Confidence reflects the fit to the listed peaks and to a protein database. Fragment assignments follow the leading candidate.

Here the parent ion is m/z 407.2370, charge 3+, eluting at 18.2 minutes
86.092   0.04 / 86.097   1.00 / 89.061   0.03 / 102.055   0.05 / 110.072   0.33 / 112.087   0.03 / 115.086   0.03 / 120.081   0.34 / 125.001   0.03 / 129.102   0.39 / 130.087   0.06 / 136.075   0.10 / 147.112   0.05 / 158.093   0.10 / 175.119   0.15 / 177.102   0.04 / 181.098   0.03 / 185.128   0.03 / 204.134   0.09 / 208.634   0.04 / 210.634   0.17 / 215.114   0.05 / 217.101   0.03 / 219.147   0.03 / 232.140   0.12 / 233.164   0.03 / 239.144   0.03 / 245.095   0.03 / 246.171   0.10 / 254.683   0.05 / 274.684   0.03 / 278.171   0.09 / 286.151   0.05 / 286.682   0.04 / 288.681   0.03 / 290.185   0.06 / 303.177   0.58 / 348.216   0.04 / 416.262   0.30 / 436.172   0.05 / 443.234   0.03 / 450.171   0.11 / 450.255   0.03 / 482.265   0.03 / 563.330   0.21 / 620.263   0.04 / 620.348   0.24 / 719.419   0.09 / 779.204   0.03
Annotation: Imm-L/I at 86.097 | Imm-R-NH3 at 112.087 | Imm-F at 120.081 | b2++ at 129.102 | y1-NH3 at 158.093 | y1 at 175.119 | internal-IA at 185.128 | y4++ at 208.634 | y2-NH3 at 215.114 | internal-PM[+15.9949]-CO at 217.101 | y2 at 232.140 | internal-PM[+15.9949] at 245.095 | y3-NH3 at 286.151 | y3 at 303.177 | y4 at 416.262 | y5 at 563.330 | y6 at 620.348 | y7 at 719.419
Best hit: KKPM[+15.9949]VGFIAGR
P(correct): 99%
Explained intensity: 67%
Backbone bonds with an ion: 8 of 10
Protein match: Succinate--CoA ligase [ADP-forming] subunit alpha (sucD, A0A0H3C3C4)
Position in protein: 231-241
Precursor neutral mass: 1218.689 Da
Order taken from the database: P3-M4

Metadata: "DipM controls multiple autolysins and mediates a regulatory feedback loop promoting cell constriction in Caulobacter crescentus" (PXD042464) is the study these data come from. The sample is from Caulobacter vibrioides. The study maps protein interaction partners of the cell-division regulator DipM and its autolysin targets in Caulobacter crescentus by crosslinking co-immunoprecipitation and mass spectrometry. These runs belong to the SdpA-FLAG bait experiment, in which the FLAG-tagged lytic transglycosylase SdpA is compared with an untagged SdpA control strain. Experimental condition: strain: NA1000 derivative; material: cells; extract: anti-FLAG co-immunoprecipitation after formaldehyde crosslinking. Digestion protease: trypsin. The mass spectrometer used was Q Exactive Plus, with HCD as the fragmentation method.